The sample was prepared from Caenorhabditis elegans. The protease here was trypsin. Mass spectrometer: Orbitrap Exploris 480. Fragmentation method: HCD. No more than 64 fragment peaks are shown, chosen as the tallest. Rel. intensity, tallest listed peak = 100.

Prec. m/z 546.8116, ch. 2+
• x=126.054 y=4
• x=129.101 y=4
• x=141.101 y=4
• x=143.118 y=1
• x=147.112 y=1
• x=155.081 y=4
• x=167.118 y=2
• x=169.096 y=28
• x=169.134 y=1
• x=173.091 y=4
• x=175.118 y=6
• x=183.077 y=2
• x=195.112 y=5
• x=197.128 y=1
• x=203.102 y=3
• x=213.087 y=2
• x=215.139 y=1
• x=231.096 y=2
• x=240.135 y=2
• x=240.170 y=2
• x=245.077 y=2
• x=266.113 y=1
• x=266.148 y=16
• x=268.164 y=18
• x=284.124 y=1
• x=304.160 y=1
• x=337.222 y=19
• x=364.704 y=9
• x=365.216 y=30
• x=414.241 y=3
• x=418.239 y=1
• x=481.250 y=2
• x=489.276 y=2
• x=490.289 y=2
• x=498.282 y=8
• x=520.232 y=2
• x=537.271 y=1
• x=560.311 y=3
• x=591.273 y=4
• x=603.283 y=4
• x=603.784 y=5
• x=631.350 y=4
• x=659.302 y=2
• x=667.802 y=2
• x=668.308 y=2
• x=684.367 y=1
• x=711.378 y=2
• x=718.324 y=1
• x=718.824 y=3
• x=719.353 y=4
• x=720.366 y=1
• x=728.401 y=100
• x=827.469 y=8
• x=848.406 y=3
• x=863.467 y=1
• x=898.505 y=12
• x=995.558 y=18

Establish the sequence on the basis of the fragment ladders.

The uncharged mass of the precursor at m/z 546.8116 (2+) is 1091.609 Da.

The y-ion series, read from the C-terminus, with a start of 19.018 (water plus a proton):
y1 175.118: +156.100 = R
y ion 418.239: +243.121 = maybe D + K, or R + S; order not shown
y ion 489.276: +71.037 = A
y ion 560.311: +71.035 = A
y ion 631.350: +71.039 = A
y ion 728.401: +97.051 = P
y ion 827.469: +99.068 = V
y ion 898.505: +71.036 = A
y ion 995.558: +97.053 = P
Last y ion to MH+: 97.06 = P

The b series is read from the N-terminus and starts from a proton (1.007):
b2 195.112: +194.105 = maybe P + P
b3 266.148: +71.036 = A
b4 365.216: +99.068 = V

From these steps alone: PPAVPAAA(243.121 Da)R.

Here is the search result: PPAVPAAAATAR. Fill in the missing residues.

ATA accounts for the 243.121 gap (calc. 243.122).
Peptide mass: 1091.609 Da (calculated).

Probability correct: 0.99
Fragment matches:
175.118 → y1
418.239 → y4
489.276 → y5
560.311 → y6
631.350 → y7
728.401 → y8
364.704 → y8^2
827.469 → y9
414.241 → y9^2
898.505 → y10
995.558 → y11
498.282 → y11^2
195.112 → b2
266.148 → b3
365.216 → b4
711.378 → y8-NH3
167.118 → a2
337.222 → a4
141.101 → int(PA-CO)
155.081 → int(AT-H2O)
169.096 → int(PA)
169.134 → int(VP-CO)
173.091 → int(AT)
197.128 → int(VP)
240.135 → int(PAA)
268.164 → int(PAV)